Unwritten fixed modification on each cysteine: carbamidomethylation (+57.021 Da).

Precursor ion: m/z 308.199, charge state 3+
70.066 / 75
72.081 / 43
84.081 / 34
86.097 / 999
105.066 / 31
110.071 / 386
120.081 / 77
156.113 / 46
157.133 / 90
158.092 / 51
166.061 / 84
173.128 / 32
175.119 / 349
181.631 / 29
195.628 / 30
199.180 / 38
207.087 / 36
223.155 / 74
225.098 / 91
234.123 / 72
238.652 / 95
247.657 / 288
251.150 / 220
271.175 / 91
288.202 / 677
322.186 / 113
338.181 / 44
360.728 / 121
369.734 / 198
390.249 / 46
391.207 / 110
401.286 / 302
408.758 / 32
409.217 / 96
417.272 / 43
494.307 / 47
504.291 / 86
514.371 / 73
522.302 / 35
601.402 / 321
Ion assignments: y1+ +R (175.119), y2+ +L (288.202), y3+ +L (401.286), y4+ +L (514.371), y5+ +S (601.402), y6++ +H (369.734), b3+ +ALH (322.186), b4+ +S (409.217), b5+ +L (522.302), y1-NH3+ (158.092), y2-NH3+ (271.175), y6-H2O++ (360.728), y7-H2O++ (417.272), b4-H2O+ (391.207), b5-H2O+ (504.291), a2+ (157.133), a5+ (494.307), int(HS-H2O) (207.087), int(LH-CO) (223.155), int(HS) (225.098), int(LH) (251.150), int(LHS) (338.181), Imm-L/I (86.097), Imm-H (110.071)
Suggested sequence: ALHSLLLR
Posterior probability: 0.99
Modifications: none
Elemental formula: C42H75N13O10
Monoisotopic mass: 921.5760 Da
Share of listed intensity explained: 82%
Backbone bonds with an ion: 6 of 7
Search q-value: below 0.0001
Source protein: Platelet-activating factor acetylhydrolase IB subunit alpha1 (Pafah1b3, Q61205)
Position in protein: 208-215
Residues whose order the peaks leave open: A1-L2

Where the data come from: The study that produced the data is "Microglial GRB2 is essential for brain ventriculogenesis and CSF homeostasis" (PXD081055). Biological source: Mus musculus. Digestion enzyme: trypsin. MS instrument: Q Exactive Plus | fragmentation: HCD.